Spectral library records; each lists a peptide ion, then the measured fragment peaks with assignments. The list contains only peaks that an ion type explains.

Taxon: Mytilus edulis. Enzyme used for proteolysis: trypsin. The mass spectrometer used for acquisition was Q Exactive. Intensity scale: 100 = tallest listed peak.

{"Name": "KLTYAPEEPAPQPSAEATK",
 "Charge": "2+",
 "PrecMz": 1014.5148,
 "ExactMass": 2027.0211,
 "mz": [147.113, 226.118, 242.186, 336.153, 356.143, 385.170, 549.334, 577.328, 703.360, 782.387, 928.466, 932.464, 1005.502, 1096.556, 1100.555, 1225.597, 1325.681, 1451.696, 1522.715, 1685.796],
 "intensity": [3, 4, 8, 6, 7, 6, 24, 34, 58, 5, 54, 18, 7, 60, 19, 9, 13, 100, 16, 7],
 "assignment": ["y1", "PQ internal", "b2", "TYA internal", "PEE internal", "PSAE internal", "a5", "b5", "y7", "b15-NH3++", "y9", "b8", "precursor-H2O++", "y11", "b10", "y12", "b12", "y14", "y15", "y16"]}
Estimated probability: 0.99

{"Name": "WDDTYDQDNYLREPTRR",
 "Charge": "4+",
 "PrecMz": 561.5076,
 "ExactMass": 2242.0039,
 "mz": [159.091, 175.118, 265.163, 402.222, 483.249, 483.585, 521.591, 521.927, 575.950, 594.318, 602.828, 609.630, 647.969, 651.832, 652.329, 660.342, 715.362, 715.857, 724.372, 772.879, 773.370, 781.883, 854.906, 863.418, 905.425],
 "intensity": [100, 89, 42, 30, 22, 29, 26, 27, 29, 41, 54, 27, 20, 26, 26, 36, 27, 56, 61, 17, 58, 65, 25, 32, 18],
 "assignment": ["W immonium", "y1", "y4++", "y9+++", "y11+++", "y11+++ 13C", "y12+++", "y12+++ 13C", "y13+++", "y9-NH3++", "y9++", "y14+++", "y15+++", "y10-NH3++", "y10-NH3++ 13C", "y10++", "y11-H2O++", "y11-NH3++", "y11++", "y12-H2O++", "y12-NH3++", "y12++", "y13-NH3++", "y13++", "y14-NH3++"]}
Estimated probability: 0.99

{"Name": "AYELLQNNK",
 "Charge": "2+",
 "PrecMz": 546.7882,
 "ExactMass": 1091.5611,
 "mz": [84.045, 84.081, 86.097, 87.055, 101.071, 102.055, 129.102, 130.086, 136.075, 147.113, 207.112, 215.138, 229.092, 235.107, 242.148, 243.133, 244.128, 261.155, 265.117, 293.112, 355.230, 357.151, 358.170, 364.148, 375.197, 406.197, 485.246, 486.230, 503.253, 616.340, 729.425, 840.461, 841.445, 858.465],
 "intensity": [12, 23, 38, 4, 7, 12, 29, 6, 100, 10, 88, 7, 4, 34, 5, 5, 4, 9, 8, 6, 2, 2, 7, 13, 19, 4, 7, 16, 10, 23, 20, 8, 5, 21],
 "assignment": ["E-H2O immonium", "K-NH3 immonium", "L/I immonium", "N immonium", "Q immonium", "E immonium", "y1-H2O", "y1-NH3", "Y immonium", "y1", "a2", "EL-CO internal", "NN internal", "b2", "LQ internal", "EL internal", "y2-NH3", "y2", "YE-CO internal", "YE internal", "LLQ internal", "QNN internal", "y3-NH3", "b3", "y3", "YEL internal", "y4-H2O", "y4-NH3", "y4", "y5", "y6", "y7-H2O", "y7-NH3", "y7"]}
Estimated probability: 0.99

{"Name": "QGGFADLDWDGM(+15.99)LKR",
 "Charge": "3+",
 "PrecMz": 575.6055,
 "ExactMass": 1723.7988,
 "mz": [120.081, 159.091, 169.060, 175.119, 303.213, 310.680, 372.168, 373.148, 416.296, 429.233, 461.234, 486.747, 518.745, 556.356, 558.229, 620.353, 735.380, 786.340, 857.463, 921.462, 972.485, 1036.486],
 "intensity": [100, 38, 7, 19, 7, 6, 10, 14, 10, 7, 11, 7, 9, 38, 38, 27, 30, 24, 30, 16, 24, 14],
 "assignment": ["F immonium", "W immonium", "b2-NH3", "y1", "y2", "y5++", "b4-H2O", "b4-NH3", "y3", "y7-CH4SO++", "y7++", "y8-CH4SO++", "y8++", "y5-CH4SO", "b6-H2O", "y5", "y6", "b8-H2O", "y7-CH4SO", "y7", "y8-CH4SO", "y8"]}
Estimated probability: 0.99

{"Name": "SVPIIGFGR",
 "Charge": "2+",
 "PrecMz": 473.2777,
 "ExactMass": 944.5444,
 "mz": [70.065, 72.081, 86.096, 112.087, 120.080, 158.092, 159.112, 169.097, 175.118, 183.148, 187.107, 205.096, 211.143, 215.113, 232.140, 324.226, 362.178, 379.207, 380.227, 381.248, 419.202, 436.228, 532.283, 549.312, 662.395, 742.425, 759.447],
 "intensity": [65, 18, 19, 2, 10, 3, 49, 2, 6, 74, 6, 2, 37, 4, 2, 2, 2, 3, 10, 1, 4, 38, 3, 100, 31, 2, 34],
 "assignment": ["P immonium", "V immonium", "L/I immonium", "R-NH3 immonium", "F immonium", "y1-NH3", "a2", "b2-H2O", "y1", "PI-CO internal", "b2", "GF internal", "PI internal", "y2-NH3", "y2", "PII internal", "y3-NH3", "y3", "y7++", "PIIG internal", "y4-NH3", "y4", "y5-NH3", "y5", "y6", "y7-NH3", "y7"]}
Estimated probability: 0.99